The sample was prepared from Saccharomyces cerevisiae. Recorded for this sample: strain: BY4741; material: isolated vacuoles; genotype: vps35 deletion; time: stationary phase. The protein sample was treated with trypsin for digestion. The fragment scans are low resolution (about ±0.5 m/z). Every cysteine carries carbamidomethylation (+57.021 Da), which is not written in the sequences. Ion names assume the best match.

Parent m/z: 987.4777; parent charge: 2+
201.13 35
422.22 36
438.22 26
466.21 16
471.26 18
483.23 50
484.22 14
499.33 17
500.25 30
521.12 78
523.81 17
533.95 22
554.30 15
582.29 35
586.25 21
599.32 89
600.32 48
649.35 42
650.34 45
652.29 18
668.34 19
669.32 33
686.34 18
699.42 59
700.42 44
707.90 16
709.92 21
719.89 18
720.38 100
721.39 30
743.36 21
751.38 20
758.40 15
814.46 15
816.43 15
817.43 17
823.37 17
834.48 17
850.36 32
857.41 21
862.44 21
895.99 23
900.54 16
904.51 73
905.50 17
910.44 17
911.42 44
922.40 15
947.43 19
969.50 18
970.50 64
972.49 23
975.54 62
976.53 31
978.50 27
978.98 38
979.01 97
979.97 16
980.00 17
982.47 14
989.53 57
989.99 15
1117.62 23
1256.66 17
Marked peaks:
m/z 422.22: y3
m/z 649.35: y5
m/z 720.38: y6
m/z 904.51: y8
m/z 975.54: y9
m/z 523.81: y10^2
m/z 1117.62: y11
m/z 500.25: b4
m/z 599.32: b5
m/z 686.34: b6
m/z 743.36: b7
m/z 857.41: b8
m/z 816.43: y7-NH3
m/z 483.23: b4-NH3
m/z 582.29: b5-NH3
m/z 668.34: b6-H2O
m/z 669.32: b6-NH3
m/z 910.44: b9-H2O
m/z 911.42: b9-NH3
m/z 982.47: b10-NH3
m/z 978.50: parent-H2O^2
m/z 484.22: b4-NH3+i
m/z 721.39: y6+i
m/z 905.50: y8+i
m/z 976.53: y9+i
Putative peptide: QNQEVSGNAAAALANLCSR
Estimated confidence: 0.99
Modified residues: only the fixed ones
Precursor mass error: +1.2 ppm
Matched intensity: 44%
From protein: Vacuolar protein 8 (VAC8, P39968)
Location: 429-447
Species: Saccharomyces cerevisiae
Specificity: one end was not made by the enzyme
Residues whose order the peaks leave open: Q1-E4, A12-L13, N15-L16, C17-R19